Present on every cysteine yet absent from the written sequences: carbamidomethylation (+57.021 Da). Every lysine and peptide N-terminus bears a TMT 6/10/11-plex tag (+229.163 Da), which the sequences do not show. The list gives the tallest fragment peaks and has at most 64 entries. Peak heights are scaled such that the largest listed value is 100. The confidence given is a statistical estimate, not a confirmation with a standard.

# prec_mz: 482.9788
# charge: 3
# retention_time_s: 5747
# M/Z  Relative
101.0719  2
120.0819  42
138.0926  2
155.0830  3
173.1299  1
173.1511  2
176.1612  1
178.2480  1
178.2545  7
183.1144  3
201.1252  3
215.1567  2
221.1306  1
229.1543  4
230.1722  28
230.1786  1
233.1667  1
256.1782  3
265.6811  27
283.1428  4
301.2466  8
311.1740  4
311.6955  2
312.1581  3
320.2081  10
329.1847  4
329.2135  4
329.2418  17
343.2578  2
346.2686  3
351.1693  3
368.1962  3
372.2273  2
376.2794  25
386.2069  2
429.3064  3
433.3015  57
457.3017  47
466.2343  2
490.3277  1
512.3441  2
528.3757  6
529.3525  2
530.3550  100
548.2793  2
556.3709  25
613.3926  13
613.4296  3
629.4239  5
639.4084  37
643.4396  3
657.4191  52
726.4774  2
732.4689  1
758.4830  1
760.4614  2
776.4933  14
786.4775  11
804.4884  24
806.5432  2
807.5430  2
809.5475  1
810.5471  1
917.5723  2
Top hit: VQVTFLPGK
Confidence in the match: 0.99
Competing matches: none in contention
Modified residues: only the fixed ones
Calculated monoisotopic mass: 1445.9012 Da
Precursor mass error: +9.2 ppm
Share of listed intensity explained: 85%
Bonds covered: 8 of 8
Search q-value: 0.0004
From protein: Ferredoxin (Dhaf_3310, B8G2H8)
Location: 2-10
Observed mass: 1445.915 Da
Peak labels: [(376.2794, "y(1)+"), (433.3015, "y(2)+"), (530.3550, "y(3)+"), (265.6811, "y(3)++"), (643.4396, "y(4)+"), (329.2418, "b(1)+"), (457.3017, "b(2)+"), (556.3709, "b(3)+"), (657.4191, "b(4)+"), (804.4884, "b(5)+"), (917.5723, "b(6)+"), (512.3441, "y(3)-H2O+"), (639.4084, "b(4)-H2O+"), (786.4775, "b(5)-H2O+"), (301.2466, "a(1)+"), (429.3064, "a(2)+"), (528.3757, "a(3)+"), (629.4239, "a(4)+"), (776.4933, "a(5)+"), (155.0830, "internal PG"), (173.1299, "internal VT-CO"), (183.1144, "internal VT-H2O"), (201.1252, "internal VT"), (311.1740, "internal QVT-H2O"), (329.1847, "internal QVT"), (101.0719, "immonium Q"), (120.0819, "immonium F"), (230.1722, "whole tag")]

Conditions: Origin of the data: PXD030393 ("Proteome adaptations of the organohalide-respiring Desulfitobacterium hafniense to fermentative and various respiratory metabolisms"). Sampled organism(s): Desulfitobacterium hafniense DCB-2. Sample conditions: strain: DCB-2; material: cells; extract: OFF-Gel peptide fraction; fraction: 12. The peptides result from digestion with trypsin. Run on Orbitrap Fusion Lumos, fragmented with HCD.